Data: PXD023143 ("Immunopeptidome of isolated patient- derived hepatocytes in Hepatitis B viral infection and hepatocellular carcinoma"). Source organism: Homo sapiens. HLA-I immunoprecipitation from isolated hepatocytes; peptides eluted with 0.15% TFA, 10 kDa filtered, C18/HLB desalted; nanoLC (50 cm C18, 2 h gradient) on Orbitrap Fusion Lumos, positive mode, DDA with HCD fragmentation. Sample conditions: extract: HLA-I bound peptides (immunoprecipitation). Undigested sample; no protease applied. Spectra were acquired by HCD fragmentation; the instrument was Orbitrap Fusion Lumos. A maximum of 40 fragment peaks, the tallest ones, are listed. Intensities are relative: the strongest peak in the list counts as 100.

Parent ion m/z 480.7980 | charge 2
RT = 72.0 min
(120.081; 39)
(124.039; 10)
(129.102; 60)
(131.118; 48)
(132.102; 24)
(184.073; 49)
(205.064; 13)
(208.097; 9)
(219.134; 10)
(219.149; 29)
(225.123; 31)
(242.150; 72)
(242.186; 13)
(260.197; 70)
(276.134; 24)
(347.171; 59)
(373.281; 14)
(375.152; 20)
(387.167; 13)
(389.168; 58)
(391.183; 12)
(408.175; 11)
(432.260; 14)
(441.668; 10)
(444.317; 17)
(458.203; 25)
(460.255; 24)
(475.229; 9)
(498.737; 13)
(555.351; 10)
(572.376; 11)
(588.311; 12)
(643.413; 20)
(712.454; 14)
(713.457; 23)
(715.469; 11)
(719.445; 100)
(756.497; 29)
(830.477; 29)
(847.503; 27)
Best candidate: LQFQAIKI
ID confidence: 99%
Elemental formula: C46H77N11O11
Theoretical neutral mass: 959.5804 Da
Precursor error: +1.1 ppm
Matched intensity: 54%
Protein match: Transformation/transcription domain-associated protein (TRRAP, Q9Y4A5)
Residues: 1638-1645
Organism: Homo sapiens
Neutral mass: 959.581 Da
Order not shown by the fragments: none
Marked peaks:
(120.081; 39) "Imm-F"
(124.039; 10) "?"
(129.102; 60) "?"
(131.118; 48) "?"
(132.102; 24) "y1"
(184.073; 49) "?"
(205.064; 13) "?"
(208.097; 9) "?"
(219.134; 10) "?"
(219.149; 29) "?"
(225.123; 31) "b2-NH3"
(242.150; 72) "b2"
(242.186; 13) "y2-H2O"
(260.197; 70) "y2"
(276.134; 24) "internal QF"
(347.171; 59) "internal FQA"
(373.281; 14) "y3"
(375.152; 20) "?"
(387.167; 13) "?"
(389.168; 58) "?"
(391.183; 12) "?"
(408.175; 11) "?"
(432.260; 14) "?"
(441.668; 10) "?"
(444.317; 17) "y4"
(458.203; 25) "?"
(460.255; 24) "internal FQAI"
(475.229; 9) "internal QFQA"
(498.737; 13) "?"
(555.351; 10) "y5-NH3"
(572.376; 11) "y5"
(588.311; 12) "b5"
(643.413; 20) "?"
(712.454; 14) "?"
(713.457; 23) "?"
(715.469; 11) "?"
(719.445; 100) "y6"
(756.497; 29) "?"
(830.477; 29) "y7-NH3"
(847.503; 27) "y7"